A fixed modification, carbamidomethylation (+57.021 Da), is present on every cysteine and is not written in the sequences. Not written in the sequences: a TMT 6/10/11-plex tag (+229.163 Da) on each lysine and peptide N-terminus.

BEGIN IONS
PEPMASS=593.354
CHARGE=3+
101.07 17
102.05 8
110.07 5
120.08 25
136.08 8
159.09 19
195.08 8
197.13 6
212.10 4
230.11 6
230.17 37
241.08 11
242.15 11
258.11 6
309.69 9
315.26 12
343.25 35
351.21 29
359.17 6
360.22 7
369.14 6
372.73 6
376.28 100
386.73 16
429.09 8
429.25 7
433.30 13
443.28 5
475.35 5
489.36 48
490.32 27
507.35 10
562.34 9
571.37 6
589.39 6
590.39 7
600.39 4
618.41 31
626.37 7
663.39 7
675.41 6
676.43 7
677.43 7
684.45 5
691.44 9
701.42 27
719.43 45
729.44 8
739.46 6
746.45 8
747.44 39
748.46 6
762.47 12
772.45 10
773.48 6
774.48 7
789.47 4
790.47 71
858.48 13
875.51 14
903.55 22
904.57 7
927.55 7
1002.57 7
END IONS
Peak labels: y1 +K = 376.28; y2 +I = 489.36; y4 +EE = 747.44; b1 +L = 343.25; b2 +F = 490.32; b4 +QT = 719.43; b5 +A = 790.47; b6 +L = 903.55; y3-H2O = 600.39; y5-NH3 = 858.48; y5-H2O(2+) = 429.25; b4-H2O = 701.42; b5-H2O = 772.45; a1 = 315.26; a3 = 590.39; a4 = 691.44; a5 = 762.47; internal QT-H2O = 212.10; internal QT = 230.11; internal LQ = 242.15; internal QE = 258.11; imm Q = 101.07; imm E = 102.05; imm F = 120.08; cleaved tag = 230.17
Match: LFQTALQEEIK (confidence 99%)
Molecular formula: C76[13C]8H138N16[15N]2O23
Monoisotopic mass: 1777.0391 Da
Explained intensity: 64%
Cleavages seen: 8 of 10
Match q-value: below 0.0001
From protein: IQ motif containing GTPase activating protein 1 (Iqgap1, A0A8I6AJK7)
Protein's organism: Rattus norvegicus
Precursor neutral mass: 1777.040 Da

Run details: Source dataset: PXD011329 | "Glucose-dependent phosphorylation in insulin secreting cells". Biological source: Rattus norvegicus. Experimental condition: strain: INS-1E; material: cell lysate; medium: Krebs-Ringer bicarbonate HEPES buffer; multiplexed conditions: high glucose 16.7 mM and low glucose 2.5 mM at 5, 30 and 60 min. Proteins were subjected to digestion with trypsin. The peptides were measured on LTQ Orbitrap Elite.